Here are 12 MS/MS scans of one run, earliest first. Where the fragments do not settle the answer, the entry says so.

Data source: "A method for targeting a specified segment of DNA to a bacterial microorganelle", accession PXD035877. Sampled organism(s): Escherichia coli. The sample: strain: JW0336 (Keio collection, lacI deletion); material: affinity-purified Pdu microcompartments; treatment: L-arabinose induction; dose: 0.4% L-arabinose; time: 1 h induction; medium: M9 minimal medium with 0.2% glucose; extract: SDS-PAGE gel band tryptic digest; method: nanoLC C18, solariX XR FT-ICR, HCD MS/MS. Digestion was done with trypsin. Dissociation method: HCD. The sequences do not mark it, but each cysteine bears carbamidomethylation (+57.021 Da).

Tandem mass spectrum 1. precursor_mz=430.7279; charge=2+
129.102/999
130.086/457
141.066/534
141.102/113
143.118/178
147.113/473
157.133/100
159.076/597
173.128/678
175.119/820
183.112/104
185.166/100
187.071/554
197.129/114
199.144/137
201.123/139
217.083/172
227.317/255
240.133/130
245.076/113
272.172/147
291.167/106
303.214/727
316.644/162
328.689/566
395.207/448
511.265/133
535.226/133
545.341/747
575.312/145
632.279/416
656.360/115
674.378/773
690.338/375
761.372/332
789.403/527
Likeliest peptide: DAEELKR, probability 0.80; alternatively ADEELKR, probability 0.05
Two adjacent residues could be the other way round.
Matched peaks, assuming the first: 159.076 a2+; 175.119 y1+; 187.071 b2+; 303.214 y2+; 328.689 y5-H2O++; 545.341 y4+; 674.378 y5+

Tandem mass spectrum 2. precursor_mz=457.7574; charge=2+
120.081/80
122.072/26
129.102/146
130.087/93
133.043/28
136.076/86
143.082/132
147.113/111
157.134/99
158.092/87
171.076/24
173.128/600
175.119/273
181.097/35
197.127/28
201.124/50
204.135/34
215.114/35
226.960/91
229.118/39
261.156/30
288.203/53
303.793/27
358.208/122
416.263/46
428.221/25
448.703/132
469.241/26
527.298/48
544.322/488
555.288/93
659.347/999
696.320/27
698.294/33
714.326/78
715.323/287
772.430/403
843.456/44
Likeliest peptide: AAIDQQLR, probability 0.99
Mods: none
Error: +2.3 ppm
Backbone bonds with an ion: 6 of 7
Organism: Escherichia coli
Matched peaks: 143.082 b2+; 158.092 y1-NH3+; 175.119 y1+; 201.124 internal ID-CO; 229.118 internal ID; 288.203 y2+; 416.263 y3+; 527.298 y4-NH3+; 544.322 y4+; 659.347 y5+; 772.430 y6+

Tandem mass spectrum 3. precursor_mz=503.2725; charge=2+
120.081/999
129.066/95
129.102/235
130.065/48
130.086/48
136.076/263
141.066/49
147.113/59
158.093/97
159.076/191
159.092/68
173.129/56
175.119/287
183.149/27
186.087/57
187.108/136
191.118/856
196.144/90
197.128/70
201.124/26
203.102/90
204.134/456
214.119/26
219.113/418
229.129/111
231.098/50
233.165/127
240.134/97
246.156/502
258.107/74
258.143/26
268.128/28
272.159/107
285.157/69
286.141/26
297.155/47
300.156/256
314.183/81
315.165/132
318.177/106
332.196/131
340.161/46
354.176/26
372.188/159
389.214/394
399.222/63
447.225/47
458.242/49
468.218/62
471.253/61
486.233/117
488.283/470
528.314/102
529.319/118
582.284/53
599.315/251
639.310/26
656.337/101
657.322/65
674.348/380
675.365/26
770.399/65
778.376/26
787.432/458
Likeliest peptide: AFIGEIAER, probability 0.95
Mods: none
Error: +1.3 ppm
Backbone bonds with an ion: 5 of 8
Organism: Escherichia coli
Matched peaks: 120.081 F immonium; 158.093 y1-NH3+; 175.119 y1+; 191.118 a2+; 219.113 b2+; 300.156 internal IGE; 314.183 b3-H2O+; 332.196 b3+; 389.214 b4+; 447.225 internal FIGE; 471.253 y4-NH3+; 488.283 y4+; 599.315 y5-H2O+; 656.337 y6-H2O+; 657.322 y6-NH3+; 674.348 y6+; 770.399 y7-NH3+; 787.432 y7+

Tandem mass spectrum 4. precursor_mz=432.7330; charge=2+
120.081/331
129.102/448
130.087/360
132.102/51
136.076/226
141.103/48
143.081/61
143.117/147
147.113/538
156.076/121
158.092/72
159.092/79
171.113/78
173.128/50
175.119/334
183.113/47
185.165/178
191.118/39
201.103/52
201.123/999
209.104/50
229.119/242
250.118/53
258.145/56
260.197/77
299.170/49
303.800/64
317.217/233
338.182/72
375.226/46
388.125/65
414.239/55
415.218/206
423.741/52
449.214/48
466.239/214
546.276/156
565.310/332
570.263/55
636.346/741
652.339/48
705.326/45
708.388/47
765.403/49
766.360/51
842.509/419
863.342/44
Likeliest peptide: DLAVQYR, probability 0.99
Mods: none
Error: +1.5 ppm
Backbone bonds with an ion: 5 of 6
Organism: Escherichia coli
Matched peaks: 136.076 Y immonium; 143.117 internal AV-CO; 158.092 y1-NH3+; 171.113 internal AV; 175.119 y1+; 201.123 a2+; 229.119 b2+; 299.170 internal AVQ; 338.182 y2+; 449.214 y3-NH3+; 466.239 y3+; 565.310 y4+; 636.346 y5+

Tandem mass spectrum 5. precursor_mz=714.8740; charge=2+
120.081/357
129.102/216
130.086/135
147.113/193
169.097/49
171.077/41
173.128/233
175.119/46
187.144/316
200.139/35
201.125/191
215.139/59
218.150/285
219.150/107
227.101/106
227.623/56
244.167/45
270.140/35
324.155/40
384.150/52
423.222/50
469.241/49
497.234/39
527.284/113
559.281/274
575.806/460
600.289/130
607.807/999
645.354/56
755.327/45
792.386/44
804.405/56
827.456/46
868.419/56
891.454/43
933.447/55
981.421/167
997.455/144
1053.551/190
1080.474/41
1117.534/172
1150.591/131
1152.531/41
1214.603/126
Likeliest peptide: TLPPEVM(ox)ANIEAK, probability 0.99
Mods: oxidation on M7
Error: +0.3 ppm
Backbone bonds with an ion: 7 of 12
Organism: Escherichia coli
Matched peaks: 129.102 y1-H2O+; 130.086 y1-NH3+; 147.113 y1+; 187.144 a2+; 200.139 y2-H2O+; 201.125 y2-NH3+; 215.139 b2+; 218.150 y2+; 227.101 internal PE; 324.155 internal PPE; 423.222 internal PPEV; 527.284 y10-CH4SO++; 559.281 y10++; 575.806 y11-CH4SO++; 607.807 y11++; 645.354 y6+; 792.386 y7+; 827.456 y8-CH4SO+; 891.454 y8+; 1053.551 y10-CH4SO+; 1214.603 y11+

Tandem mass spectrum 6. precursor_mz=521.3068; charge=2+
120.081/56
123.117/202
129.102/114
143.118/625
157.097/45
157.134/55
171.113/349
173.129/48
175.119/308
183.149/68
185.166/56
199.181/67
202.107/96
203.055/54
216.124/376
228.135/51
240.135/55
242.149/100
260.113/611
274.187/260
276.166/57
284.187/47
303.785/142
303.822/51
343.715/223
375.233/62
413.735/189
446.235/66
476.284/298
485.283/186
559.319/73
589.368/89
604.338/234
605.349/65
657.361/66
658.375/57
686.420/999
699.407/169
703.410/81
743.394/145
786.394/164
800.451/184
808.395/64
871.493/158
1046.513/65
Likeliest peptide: GLANPLTVTR, probability 0.99
Mods: none
Error: +1.2 ppm
Backbone bonds with an ion: 8 of 9
Organism: Escherichia coli
Matched peaks: 143.118 a2+; 171.113 b2+; 175.119 y1+; 242.149 b3+; 276.166 y2+; 343.715 y6++; 375.233 y3+; 476.284 y4+; 589.368 y5+; 686.420 y6+; 800.451 y7+; 871.493 y8+

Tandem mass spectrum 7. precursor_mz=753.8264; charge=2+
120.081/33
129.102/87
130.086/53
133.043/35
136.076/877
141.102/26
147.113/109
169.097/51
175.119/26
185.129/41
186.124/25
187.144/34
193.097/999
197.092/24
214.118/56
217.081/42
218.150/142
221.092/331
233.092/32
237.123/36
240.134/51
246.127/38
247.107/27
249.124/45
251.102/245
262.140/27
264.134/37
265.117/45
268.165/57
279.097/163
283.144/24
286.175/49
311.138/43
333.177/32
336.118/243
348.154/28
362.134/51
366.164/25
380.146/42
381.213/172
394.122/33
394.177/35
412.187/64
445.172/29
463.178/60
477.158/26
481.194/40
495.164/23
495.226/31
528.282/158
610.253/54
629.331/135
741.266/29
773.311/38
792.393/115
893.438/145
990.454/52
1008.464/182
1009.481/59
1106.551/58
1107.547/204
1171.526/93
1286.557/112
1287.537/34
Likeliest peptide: GYDYDTYTFYAK, probability 0.99
Mods: none
Error: +2.1 ppm
Backbone bonds with an ion: 10 of 11
Organism: Escherichia coli
Matched peaks: 120.081 F immonium; 129.102 y1-H2O+; 130.086 y1-NH3+; 136.076 Y immonium; 147.113 y1+; 193.097 a2+; 217.081 internal DT; 218.150 y2+; 221.092 b2+; 237.123 internal TY-CO; 247.107 internal TY-H2O; 249.124 internal TF; 251.102 internal YD-CO; 265.117 internal TY; 279.097 internal YD; 283.144 internal FY-CO; 311.138 internal FY; 336.118 b3+; 348.154 internal TYT-H2O; 362.134 internal YDT-H2O; 366.164 internal TYT; 380.146 internal YDT; 381.213 y3+; 394.122 internal DYD; 394.177 internal YTF-H2O; 412.187 internal YTF; 481.194 internal DTYT; 528.282 y4+; 629.331 y5+; 792.393 y6+; 893.438 y7+; 990.454 y8-H2O+; 1008.464 y8+; 1171.526 y9+; 1286.557 y10+

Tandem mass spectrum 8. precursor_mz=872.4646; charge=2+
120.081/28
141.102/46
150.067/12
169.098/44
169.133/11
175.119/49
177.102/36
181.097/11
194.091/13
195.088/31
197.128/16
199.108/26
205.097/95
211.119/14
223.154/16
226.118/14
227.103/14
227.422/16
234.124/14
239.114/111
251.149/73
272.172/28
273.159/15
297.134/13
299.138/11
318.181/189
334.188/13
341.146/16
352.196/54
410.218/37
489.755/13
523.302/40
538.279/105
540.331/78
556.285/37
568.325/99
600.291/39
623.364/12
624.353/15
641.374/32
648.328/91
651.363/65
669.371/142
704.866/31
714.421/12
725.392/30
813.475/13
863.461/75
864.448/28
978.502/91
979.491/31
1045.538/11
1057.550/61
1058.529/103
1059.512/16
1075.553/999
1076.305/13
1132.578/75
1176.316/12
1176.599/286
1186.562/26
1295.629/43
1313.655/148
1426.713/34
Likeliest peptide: GFILHTPPSNFASSIR, probability 0.99
Mods: none
Error: +2.4 ppm
Backbone bonds with an ion: 7 of 15
Organism: Escherichia coli
Matched peaks: 120.081 F immonium; 175.119 y1+; 177.102 a2+; 181.097 internal TP-H2O; 199.108 internal TP; 205.097 b2+; 211.119 internal HT-CO; 223.154 internal LH-CO; 239.114 internal HT; 251.149 internal LH; 318.181 b3+; 334.188 internal LHT-H2O; 352.196 internal LHT; 489.755 y9++; 538.279 y10++; 540.331 a5+; 568.325 b5+; 641.374 a6+; 648.328 y12-H2O++; 651.363 b6-H2O+; 669.371 b6+; 704.866 y13-H2O++; 978.502 y9+; 1057.550 y10-H2O+; 1058.529 y10-NH3+; 1075.553 y10+; 1176.599 y11+; 1313.655 y12+

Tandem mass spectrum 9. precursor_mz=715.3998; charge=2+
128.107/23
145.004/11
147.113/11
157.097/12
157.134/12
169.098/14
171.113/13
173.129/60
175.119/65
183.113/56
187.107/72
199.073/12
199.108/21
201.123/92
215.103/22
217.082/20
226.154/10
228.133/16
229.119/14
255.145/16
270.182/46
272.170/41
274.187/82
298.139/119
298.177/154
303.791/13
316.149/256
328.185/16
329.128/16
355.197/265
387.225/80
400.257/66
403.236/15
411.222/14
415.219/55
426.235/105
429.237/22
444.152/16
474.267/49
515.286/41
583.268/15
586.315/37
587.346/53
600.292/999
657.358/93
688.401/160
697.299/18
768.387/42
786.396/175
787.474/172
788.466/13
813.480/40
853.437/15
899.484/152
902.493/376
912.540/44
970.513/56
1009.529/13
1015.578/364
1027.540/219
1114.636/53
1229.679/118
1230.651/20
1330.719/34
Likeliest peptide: VTDVIDVTIAEVR, probability 0.99
Mods: none
Error: +1.8 ppm
Backbone bonds with an ion: 12 of 12
Organism: Escherichia coli
Matched peaks: 173.129 a2+; 175.119 y1+; 183.113 b2-H2O+; 187.107 internal DV-CO; 199.073 internal TD-H2O; 201.123 b2+; 215.103 internal DV; 217.082 internal TD; 229.119 internal ID; 274.187 y2+; 298.139 b3-H2O+; 316.149 b3+; 328.185 internal DVI; 387.225 a4+; 403.236 y3+; 415.219 b4+; 429.237 internal TDVI; 474.267 y4+; 587.346 y5+; 657.358 y12-NH3++; 688.401 y6+; 787.474 y7+; 902.493 y8+; 1015.578 y9+; 1114.636 y10+; 1229.679 y11+; 1330.719 y12+

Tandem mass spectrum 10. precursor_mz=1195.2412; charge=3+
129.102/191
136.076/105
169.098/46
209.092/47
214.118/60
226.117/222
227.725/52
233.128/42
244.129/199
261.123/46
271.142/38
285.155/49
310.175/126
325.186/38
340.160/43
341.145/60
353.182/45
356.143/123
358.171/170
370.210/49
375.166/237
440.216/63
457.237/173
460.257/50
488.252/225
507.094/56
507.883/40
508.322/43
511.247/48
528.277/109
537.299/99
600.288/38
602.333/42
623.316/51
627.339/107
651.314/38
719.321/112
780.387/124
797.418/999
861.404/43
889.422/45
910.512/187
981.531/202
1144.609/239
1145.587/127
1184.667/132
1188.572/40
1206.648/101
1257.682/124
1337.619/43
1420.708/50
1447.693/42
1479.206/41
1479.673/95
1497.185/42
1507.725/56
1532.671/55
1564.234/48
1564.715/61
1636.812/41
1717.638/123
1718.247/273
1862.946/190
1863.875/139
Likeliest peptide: DKNVAVFDTAFHQTM(ox)PEESYLYALPYNLYK, probability 0.99
Mods: oxidation on M15
Error: +0.0 ppm
Backbone bonds with an ion: 15 of 29
Organism: Escherichia coli
Matched peaks: 129.102 y1-H2O+; 136.076 Y immonium; 214.118 internal NV; 226.117 b2-H2O+; 233.128 internal PY-CO; 244.129 b2+; 261.123 internal PY; 285.155 internal NVA; 310.175 y2+; 340.160 b3-H2O+; 341.145 b3-NH3+; 356.143 internal PEE; 358.171 b3+; 375.166 internal PYN; 440.216 b4-NH3+; 457.237 b4+; 488.252 internal LPYN; 511.247 b5-NH3+; 528.277 b5+; 537.299 y4+; 627.339 b6+; 651.314 internal PYNLY; 719.321 internal PEESYL; 780.387 y6-NH3+; 797.418 y6+; 861.404 b15++; 910.512 y7+; 981.531 y8+; 1144.609 y9+; 1188.572 y19++; 1257.682 y10+; 1337.619 b23++; 1479.206 y24++; 1564.234 y26++; 1636.812 y13+; 1862.946 y15+

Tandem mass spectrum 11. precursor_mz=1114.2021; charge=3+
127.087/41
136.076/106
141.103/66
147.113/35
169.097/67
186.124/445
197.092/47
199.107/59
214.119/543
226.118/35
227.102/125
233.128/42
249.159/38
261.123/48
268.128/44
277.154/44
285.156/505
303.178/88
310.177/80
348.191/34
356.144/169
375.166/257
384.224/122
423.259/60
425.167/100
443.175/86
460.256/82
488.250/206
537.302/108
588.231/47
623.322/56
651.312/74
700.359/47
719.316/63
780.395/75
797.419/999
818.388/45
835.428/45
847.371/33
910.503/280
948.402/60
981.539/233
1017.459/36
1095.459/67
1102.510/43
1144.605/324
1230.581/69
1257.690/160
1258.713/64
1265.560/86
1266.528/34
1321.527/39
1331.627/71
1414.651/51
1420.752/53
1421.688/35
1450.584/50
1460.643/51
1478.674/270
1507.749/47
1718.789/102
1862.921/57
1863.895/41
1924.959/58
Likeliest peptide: NVAVFDTAFHQTM(ox)PEESYLYALPYNLYK, probability 0.99
Mods: oxidation on M13
Error: +1.4 ppm
Backbone bonds with an ion: 16 of 27
Organism: Escherichia coli
Matched peaks: 136.076 Y immonium; 147.113 y1+; 186.124 a2+; 197.092 b2-NH3+; 199.107 internal PE-CO; 214.119 b2+; 227.102 internal PE; 233.128 internal PY-CO; 249.159 internal YL-CO; 261.123 internal PY; 268.128 b3-NH3+; 277.154 internal YL; 285.156 b3+; 310.177 y2+; 348.191 internal LYA; 356.144 internal PEE; 375.166 internal PYN; 384.224 b4+; 423.259 y3+; 443.175 internal PEES; 488.250 internal LPYN; 537.302 y4+; 651.312 internal PYNLY; 780.395 y6-NH3+; 797.419 y6+; 910.503 y7+; 981.539 y8+; 1144.605 y9+; 1230.581 b11+; 1257.690 y10+; 1331.627 b12+; 1420.752 y11+; 1478.674 b13+; 1862.921 y15+

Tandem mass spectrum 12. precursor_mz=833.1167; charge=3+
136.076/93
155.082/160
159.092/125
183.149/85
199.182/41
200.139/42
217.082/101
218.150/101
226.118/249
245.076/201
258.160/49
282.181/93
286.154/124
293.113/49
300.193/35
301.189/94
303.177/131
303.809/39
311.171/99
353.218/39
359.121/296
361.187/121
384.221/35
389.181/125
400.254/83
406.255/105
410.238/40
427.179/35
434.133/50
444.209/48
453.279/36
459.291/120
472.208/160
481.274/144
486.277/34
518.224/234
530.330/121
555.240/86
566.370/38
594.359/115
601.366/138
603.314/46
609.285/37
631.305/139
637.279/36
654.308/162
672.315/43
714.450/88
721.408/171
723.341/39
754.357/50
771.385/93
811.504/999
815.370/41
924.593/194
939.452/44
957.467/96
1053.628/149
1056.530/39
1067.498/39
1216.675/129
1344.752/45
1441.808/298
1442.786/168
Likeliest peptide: DENITVVWVPGAYELPLAAGALAK, probability 0.99
Mods: none
Error: +0.7 ppm
Backbone bonds with an ion: 17 of 23
Organism: Escherichia coli
Matched peaks: 136.076 Y immonium; 155.082 internal PG; 159.092 W immonium; 200.139 y2-H2O+; 217.082 a2+; 218.150 y2+; 226.118 internal PGA; 245.076 b2+; 258.160 internal VW-CO; 282.181 internal PLA; 286.154 internal VW; 293.113 internal YE; 300.193 internal TVV; 301.189 y7++; 353.218 internal PLAA; 359.121 b3+; 389.181 internal PGAY; 406.255 y9++; 410.238 internal PLAAG; 444.209 a4+; 459.291 y5+; 472.208 b4+; 481.274 internal PLAAGA; 518.224 internal PGAYE; 530.330 y6+; 555.240 b5-H2O+; 601.366 y7+; 631.305 internal PGAYEL; 654.308 b6-H2O+; 672.315 b6+; 714.450 y8+; 721.408 y15++; 754.357 b7-NH3+; 771.385 b7+; 811.504 y9+; 924.593 y10+; 939.452 b8-H2O+; 957.467 b8+; 1053.628 y11+; 1056.530 b9+; 1216.675 y12+; 1344.752 y14+; 1441.808 y15+